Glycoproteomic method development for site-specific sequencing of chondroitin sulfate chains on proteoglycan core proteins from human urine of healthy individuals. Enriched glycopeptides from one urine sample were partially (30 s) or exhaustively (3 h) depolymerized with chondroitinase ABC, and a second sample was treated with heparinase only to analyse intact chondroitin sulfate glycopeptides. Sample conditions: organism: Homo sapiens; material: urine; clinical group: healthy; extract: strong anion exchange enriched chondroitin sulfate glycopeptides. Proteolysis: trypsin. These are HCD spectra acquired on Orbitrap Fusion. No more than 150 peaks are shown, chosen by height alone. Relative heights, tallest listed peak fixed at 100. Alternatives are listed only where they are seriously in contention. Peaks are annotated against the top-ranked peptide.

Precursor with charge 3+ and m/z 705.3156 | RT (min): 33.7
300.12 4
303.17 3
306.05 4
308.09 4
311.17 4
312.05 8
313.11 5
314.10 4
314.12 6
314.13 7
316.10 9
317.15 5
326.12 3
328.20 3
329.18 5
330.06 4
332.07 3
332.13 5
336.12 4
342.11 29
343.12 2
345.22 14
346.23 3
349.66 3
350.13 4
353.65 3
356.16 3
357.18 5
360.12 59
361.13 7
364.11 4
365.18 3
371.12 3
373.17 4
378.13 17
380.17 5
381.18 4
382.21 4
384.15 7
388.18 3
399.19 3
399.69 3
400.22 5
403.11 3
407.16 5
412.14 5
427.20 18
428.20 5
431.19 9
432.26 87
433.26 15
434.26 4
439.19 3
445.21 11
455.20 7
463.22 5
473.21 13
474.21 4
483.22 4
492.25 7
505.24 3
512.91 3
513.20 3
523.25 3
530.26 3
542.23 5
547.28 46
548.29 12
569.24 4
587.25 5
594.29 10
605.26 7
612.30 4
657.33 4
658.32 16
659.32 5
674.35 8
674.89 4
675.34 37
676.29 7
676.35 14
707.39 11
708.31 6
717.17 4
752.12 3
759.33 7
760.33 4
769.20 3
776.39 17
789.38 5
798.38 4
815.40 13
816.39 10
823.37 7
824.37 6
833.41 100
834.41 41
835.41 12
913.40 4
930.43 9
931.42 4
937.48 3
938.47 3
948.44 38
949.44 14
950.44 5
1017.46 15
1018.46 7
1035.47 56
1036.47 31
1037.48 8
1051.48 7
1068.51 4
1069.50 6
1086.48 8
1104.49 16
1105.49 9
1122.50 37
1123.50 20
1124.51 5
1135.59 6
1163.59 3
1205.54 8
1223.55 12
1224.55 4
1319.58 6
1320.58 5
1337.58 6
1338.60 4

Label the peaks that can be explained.
311.17	int TLN-H2O
314.13	b3-CH4SO
317.15	int TNT
328.20	y3-NH3
329.18	int TLN
345.22	y3
346.23	y3 isotope
350.13	a3
360.12	b3-H2O
361.13	b3-H2O isotope
373.17	int DSIG
378.13	b3
388.18	int ATNT
400.22	int TLNA
432.26	y4
433.26	y4 isotope
434.26	y4 2nd isotope
473.21	b4-H2O
474.21	b4-H2O isotope
530.26	y5-NH3
547.28	y5
548.29	y5 isotope
587.25	b5-H2O
605.26	b5
612.30	b6-CH4SO
657.33	y6-H2O
658.32	y6-NH3
659.32	y6-NH3 isotope
675.34	y6
676.29	b6
676.35	y6 isotope
759.33	b7-H2O
760.33	b7-H2O isotope
776.39	y7
815.40	y8-H2O
816.39	y8-H2O isotope
833.41	y8
834.41	y8 isotope
835.41	y8 2nd isotope
930.43	y9-H2O
931.42	y9-H2O isotope
948.44	y9
949.44	y9 isotope
950.44	y9 2nd isotope
1017.46	y10-H2O
1018.46	y10-H2O isotope
1035.47	y10
1036.47	y10 isotope
1037.48	y10 2nd isotope
1104.49	y11-H2O
1105.49	y11-H2O isotope
1122.50	y11
1123.50	y11 isotope
1124.51	y11 2nd isotope
1205.54	y12-H2O
1223.55	y12
1224.55	y12 isotope
1319.58	y13-H2O
1320.58	y13-H2O isotope
1337.58	y13

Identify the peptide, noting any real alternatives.
* EM[+15.9949]TLNATNTSSDGTQDSIGR (99%)

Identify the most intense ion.
That's y8 at m/z 833.41, in other words the last 8 residues (GTQDSIGR), charge 1+.

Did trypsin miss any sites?
Missed cleavages: none.